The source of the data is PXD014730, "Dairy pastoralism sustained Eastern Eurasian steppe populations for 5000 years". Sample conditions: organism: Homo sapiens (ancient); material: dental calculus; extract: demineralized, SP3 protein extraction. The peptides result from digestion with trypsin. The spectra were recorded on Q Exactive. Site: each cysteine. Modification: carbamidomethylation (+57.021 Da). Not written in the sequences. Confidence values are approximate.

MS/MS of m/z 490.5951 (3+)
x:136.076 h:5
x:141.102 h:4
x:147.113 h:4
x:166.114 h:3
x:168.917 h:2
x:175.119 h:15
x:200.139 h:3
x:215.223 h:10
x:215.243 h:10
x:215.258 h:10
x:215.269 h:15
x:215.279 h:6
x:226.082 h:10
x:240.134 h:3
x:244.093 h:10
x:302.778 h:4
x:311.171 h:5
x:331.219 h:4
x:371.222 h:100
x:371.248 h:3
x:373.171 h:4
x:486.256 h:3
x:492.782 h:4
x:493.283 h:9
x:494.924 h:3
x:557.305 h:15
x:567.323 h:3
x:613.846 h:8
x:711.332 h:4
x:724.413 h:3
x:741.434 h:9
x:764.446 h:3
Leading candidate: ENIEKDPALERR (very high)
Modified residues: none
Theoretical neutral mass: 1468.7634 Da
Explained intensity: 66%
Bonds covered: 6 of 11
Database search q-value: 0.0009
Measured neutral mass: 1468.763 Da
Residues whose order the peaks leave open: E1-N2, K5-D6, P7-E10
Annotated peaks: y6++ = 371.222, y9++ = 557.305, y1 = 175.119, b2-H2O = 226.082, b2 = 244.093, y6 = 741.434, y10++ = 613.846, b6-H2O = 711.332, internal EKD = 373.171, y2 = 331.219, y8++ = 492.782, internal IEKD = 486.256, y6-NH3 = 724.413, internal PALER = 567.323, y2++ = 166.114